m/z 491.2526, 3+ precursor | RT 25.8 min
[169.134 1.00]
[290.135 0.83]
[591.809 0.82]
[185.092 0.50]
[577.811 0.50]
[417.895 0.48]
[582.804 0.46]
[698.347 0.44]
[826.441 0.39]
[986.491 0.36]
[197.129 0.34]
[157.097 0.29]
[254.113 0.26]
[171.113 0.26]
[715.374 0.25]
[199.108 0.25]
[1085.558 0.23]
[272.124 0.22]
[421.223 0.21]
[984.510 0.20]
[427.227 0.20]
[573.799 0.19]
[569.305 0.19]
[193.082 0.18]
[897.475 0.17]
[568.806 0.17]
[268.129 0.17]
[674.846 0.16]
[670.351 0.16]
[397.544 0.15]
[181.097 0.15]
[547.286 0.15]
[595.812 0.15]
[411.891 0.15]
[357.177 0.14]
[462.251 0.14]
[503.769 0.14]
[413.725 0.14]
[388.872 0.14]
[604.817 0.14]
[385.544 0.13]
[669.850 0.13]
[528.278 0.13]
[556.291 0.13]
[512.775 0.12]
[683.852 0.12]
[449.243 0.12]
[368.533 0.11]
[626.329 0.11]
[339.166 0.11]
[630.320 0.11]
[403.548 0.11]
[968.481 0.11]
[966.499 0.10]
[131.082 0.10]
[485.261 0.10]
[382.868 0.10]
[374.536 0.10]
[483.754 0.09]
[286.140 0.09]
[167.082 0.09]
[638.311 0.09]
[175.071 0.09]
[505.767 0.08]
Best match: PVSREEKPTSAPSS - 0.99
Modifications: none | Monoisotopic mass: 1470.7314 Da | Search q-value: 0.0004 | Neutral mass: 1470.736 Da | Order not fixed by the main ion series: P1-V2, S3-E5
Identified fragments: 157.097 internal PS-CO, 167.082 internal PS-H2O, 169.134 a2, 171.113 internal PT-CO, 175.071 y2-H2O, 181.097 internal PT-H2O, 185.092 internal PS, 193.082 y2, 197.129 b2, 199.108 internal PT, 268.129 internal PTS-H2O, 272.124 y3-H2O, 286.140 internal PTS, 290.135 y3, 357.177 internal PTSA, 413.725 b7^2, 462.251 b8^2, 503.769 b9-H2O^2, 512.775 b9^2, 547.286 b10-H2O^2, 556.291 b10^2, 569.305 b5, 582.804 b11-H2O^2, 591.809 b11^2, 638.311 y12^2, 670.351 a6, 674.846 b13-H2O^2, 683.852 b13^2, 698.347 b6, 826.441 b7

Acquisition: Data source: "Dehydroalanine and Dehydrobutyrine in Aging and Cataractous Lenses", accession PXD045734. Origin (species): Homo sapiens. Sample details: material: lens fiber cells; extract: urea-insoluble fraction; lens region: cortex. Digestion protease: trypsin. The mass spectrometer used was Q Exactive, with HCD as the fragmentation method.